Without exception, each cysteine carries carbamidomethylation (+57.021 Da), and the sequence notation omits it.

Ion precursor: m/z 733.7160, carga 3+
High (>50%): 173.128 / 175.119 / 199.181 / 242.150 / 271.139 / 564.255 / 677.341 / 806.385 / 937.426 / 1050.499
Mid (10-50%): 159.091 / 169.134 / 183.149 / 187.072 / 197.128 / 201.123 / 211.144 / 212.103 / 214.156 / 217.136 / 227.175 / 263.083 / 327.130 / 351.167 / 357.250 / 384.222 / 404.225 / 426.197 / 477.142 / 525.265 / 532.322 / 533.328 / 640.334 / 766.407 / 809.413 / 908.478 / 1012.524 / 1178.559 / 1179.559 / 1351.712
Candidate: AAQLPNDVVLQIMELCGATR (confident)
Modifications: only the fixed ones; Error: +3.4 ppm; Neutral mass: 2198.126 Da; Order not shown by the fragments: A1-Q3, P5-V8, G17-T19
Ions assigned: 175.12 y1 | 183.15 internal-LP-CO | 211.14 internal-LP | 212.10 internal-PN | 214.16 internal-QL-CO | 242.15 internal-QL | 271.14 b3 | 327.13 internal-PND | 384.22 b4 | 404.23 y4 | 426.20 internal-PNDV | 525.27 internal-PNDVV | 564.26 y5 | 677.34 y6 | 806.39 y7 | 809.41 b8 | 908.48 b9 | 937.43 y8 | 1050.50 y9 | 1178.56 y10 | 1179.56 y10 isotope

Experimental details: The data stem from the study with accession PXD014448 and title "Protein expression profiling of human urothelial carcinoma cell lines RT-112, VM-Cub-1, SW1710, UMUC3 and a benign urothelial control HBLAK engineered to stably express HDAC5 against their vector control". Sample from Homo sapiens. Enzymatic digestion was performed using trypsin. The fragmentation method was HCD, and the measurements were made on Q Exactive.